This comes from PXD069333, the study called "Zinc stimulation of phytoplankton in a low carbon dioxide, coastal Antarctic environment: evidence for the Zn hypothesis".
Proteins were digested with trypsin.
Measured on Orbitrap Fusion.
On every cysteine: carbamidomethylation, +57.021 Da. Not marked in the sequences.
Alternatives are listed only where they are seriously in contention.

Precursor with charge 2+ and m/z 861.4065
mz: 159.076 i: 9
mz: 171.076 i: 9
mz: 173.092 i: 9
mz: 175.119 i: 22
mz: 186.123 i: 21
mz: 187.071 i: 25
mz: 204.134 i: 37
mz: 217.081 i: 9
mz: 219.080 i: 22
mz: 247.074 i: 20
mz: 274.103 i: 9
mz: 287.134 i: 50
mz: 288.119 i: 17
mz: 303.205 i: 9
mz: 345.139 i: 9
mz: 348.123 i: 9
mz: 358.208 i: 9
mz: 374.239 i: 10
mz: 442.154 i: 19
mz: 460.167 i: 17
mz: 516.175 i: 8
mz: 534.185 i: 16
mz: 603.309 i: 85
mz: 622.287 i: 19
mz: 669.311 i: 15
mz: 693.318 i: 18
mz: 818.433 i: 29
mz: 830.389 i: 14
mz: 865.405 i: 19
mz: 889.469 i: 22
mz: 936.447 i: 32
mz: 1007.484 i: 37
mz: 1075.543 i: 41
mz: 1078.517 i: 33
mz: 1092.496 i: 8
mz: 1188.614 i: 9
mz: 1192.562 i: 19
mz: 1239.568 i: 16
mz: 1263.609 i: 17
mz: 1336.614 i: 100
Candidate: TANVPFCTIDPTETR, fairly high
Modifications: only the fixed ones | Chemical formula: C73H116N20O26S | Share of listed intensity explained: 32% | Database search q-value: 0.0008 | Stretches of unproven order: T1-A2, C7-D10, P11-T14
Matched peaks: 175.119 y1+, 603.309 y5+, 1092.496 y9+, 1239.568 y10+, 1336.614 y11+, 173.092 b2+, 287.134 b3+